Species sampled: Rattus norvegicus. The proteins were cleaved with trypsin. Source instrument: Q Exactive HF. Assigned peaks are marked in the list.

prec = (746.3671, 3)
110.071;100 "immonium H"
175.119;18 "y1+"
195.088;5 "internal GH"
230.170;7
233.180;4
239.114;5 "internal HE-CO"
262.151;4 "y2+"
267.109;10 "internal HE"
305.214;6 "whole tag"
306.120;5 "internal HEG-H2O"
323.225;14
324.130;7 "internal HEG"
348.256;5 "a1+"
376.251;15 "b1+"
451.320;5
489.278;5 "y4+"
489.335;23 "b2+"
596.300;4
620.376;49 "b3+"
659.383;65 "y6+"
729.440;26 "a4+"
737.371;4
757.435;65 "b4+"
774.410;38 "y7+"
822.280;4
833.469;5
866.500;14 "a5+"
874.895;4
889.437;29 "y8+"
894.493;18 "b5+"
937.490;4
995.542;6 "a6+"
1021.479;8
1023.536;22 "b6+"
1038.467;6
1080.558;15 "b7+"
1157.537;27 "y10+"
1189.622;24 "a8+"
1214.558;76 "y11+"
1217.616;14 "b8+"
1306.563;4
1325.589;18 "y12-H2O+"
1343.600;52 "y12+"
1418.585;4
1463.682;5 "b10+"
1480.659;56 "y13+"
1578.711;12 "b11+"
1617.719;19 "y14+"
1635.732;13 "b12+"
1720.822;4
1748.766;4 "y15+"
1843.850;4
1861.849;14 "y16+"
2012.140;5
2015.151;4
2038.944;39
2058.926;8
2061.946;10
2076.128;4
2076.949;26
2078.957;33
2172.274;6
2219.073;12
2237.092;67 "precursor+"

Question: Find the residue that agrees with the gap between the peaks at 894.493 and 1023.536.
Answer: Difference 129.043, in line with glutamate (E) (residue mass 129.043).

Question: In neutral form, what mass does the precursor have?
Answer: First m/z − 1.00728, then × 3: 2236.079 Da.

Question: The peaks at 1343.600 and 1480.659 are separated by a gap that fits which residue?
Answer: Gap 137.059: histidine (H), residue mass 137.059.

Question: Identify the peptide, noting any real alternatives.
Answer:
  (+304.21)-AIMHHEGHMDDGLNLSR | near certain, 99%

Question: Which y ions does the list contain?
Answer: y1, y2, y4, y6, y7, y8, y10, y11, y12, y13, y14, y15 and y16.

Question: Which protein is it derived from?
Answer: Ryanodine receptor 2 (Ryr2, B0LPN4), residues 384 to 400.

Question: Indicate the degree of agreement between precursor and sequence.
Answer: Expected m/z 746.3673; deviation -0.3 ppm.